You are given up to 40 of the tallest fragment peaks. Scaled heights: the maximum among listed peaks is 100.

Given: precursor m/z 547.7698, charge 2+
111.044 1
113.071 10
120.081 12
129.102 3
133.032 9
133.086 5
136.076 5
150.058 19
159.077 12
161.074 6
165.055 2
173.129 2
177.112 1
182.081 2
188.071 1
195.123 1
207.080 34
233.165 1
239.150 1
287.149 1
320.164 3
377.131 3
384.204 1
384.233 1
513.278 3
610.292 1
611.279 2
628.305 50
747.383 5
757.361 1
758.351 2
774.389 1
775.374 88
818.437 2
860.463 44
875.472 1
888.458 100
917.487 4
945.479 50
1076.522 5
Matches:
* RLNEDFLGM (99%)
Monoisotopic mass: 1093.5226 Da | Error: +2.2 ppm | Source protein: Fin bud initiation factor homolog (FIBIN, Q8TAL6) | Protein positions: 157-165 | Organism: Homo sapiens | Observed mass: 1093.525 Da | Order taken from the database: R1-N3
Peaks accounted for:
- 120.081: F immonium
- 150.058: y1
- 207.080: y2
- 320.164: y3
- 384.233: b3
- 513.278: b4
- 610.292: b5-H2O
- 611.279: b5-NH3
- 628.305: b5
- 747.383: a6
- 757.361: b6-H2O
- 758.351: b6-NH3
- 775.374: b6
- 860.463: a7
- 888.458: b7
- 917.487: a8
- 945.479: b8

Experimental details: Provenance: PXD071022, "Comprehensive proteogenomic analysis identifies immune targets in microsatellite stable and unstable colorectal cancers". The sample derives from Homo sapiens. Digestion: none; peptides measured without protease treatment. The peptides were measured on Orbitrap Ascend.